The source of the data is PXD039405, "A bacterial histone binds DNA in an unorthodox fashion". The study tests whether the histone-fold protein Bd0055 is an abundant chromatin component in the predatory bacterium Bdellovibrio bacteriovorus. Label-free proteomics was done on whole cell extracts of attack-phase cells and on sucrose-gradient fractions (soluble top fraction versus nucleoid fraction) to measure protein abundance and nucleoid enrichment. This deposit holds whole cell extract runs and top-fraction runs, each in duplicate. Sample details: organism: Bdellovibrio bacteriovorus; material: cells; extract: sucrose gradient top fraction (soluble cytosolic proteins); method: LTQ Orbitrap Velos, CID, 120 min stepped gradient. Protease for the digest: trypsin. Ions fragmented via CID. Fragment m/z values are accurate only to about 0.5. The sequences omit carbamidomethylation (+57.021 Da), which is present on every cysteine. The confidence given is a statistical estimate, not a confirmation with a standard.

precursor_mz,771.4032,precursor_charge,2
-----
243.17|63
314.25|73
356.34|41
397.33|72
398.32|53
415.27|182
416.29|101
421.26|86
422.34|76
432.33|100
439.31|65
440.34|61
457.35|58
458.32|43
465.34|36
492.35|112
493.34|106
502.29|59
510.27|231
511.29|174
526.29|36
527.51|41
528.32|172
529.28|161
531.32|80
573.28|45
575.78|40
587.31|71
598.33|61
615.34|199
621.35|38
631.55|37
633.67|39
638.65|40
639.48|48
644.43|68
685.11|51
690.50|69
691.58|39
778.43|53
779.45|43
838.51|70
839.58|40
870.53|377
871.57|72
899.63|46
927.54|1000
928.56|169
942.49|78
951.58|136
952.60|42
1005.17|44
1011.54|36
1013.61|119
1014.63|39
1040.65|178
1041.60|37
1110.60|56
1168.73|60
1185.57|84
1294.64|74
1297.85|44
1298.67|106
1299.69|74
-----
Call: MLEQLGPELVQER
Confidence in the match: 50%
Close rivals: MIEQLGPELVQER (confidence 50%)
These differ only by I and L, which have the same mass.
Neutral mass: 1540.792 Da
Ion assignments, assuming the first: y_8 at 927.54; y_7 at 870.53; b_5 at 615.34; y_3-NH3 at 415.27; y_9 at 1040.65; y_8 isotope at 928.56; y_3 at 432.33; y_4 at 531.32; y_7 isotope at 871.57; a_5 at 587.31; y_5 at 644.43; b_5-NH3 at 598.33; y_10 at 1168.73; b_4 at 502.29; b_10 at 1110.60; y_11 at 1297.85; b_3-H2O at 356.34; y_9 isotope at 1041.60; b_9 at 1011.54